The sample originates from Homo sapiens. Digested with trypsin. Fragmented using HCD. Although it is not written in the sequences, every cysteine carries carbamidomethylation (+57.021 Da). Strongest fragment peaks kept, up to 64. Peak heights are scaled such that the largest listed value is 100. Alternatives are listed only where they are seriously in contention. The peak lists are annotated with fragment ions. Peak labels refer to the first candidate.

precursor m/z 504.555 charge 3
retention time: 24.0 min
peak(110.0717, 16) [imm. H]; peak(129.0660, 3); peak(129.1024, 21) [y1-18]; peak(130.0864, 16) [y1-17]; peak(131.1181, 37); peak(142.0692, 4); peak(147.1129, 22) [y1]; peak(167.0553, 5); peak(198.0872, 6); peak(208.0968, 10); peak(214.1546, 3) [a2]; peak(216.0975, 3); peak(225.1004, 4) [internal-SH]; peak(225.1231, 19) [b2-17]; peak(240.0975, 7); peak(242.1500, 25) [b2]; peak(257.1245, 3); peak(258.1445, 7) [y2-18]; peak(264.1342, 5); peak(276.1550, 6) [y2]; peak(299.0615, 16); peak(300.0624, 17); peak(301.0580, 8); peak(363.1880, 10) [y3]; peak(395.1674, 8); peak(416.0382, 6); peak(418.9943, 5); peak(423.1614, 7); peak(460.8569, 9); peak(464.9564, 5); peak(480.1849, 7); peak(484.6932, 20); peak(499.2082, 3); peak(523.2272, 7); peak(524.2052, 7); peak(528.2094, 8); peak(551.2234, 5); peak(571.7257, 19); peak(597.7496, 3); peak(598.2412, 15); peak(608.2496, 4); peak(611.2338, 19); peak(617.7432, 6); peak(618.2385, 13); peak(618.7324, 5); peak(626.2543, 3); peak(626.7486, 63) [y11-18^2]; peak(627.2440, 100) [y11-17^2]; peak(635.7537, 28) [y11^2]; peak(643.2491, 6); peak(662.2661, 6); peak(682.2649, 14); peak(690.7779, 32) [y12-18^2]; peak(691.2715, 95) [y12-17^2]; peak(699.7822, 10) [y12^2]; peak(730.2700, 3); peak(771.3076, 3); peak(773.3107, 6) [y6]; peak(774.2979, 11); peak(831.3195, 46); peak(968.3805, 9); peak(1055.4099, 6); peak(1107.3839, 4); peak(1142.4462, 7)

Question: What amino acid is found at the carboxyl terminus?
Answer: K, lysine.

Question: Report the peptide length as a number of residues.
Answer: A total of 13 residues.

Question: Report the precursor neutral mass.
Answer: Subtract 1.00728 from the m/z and multiply the result by 3: 1510.643 Da.

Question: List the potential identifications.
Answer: LQQ(+0.98)SSHGYSCSEK [very strong]

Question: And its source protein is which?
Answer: Integral membrane protein GPR180 (GPR180, Q86V85), residues 82 to 94.

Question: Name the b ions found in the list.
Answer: b2.

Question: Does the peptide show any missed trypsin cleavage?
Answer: Count: 0.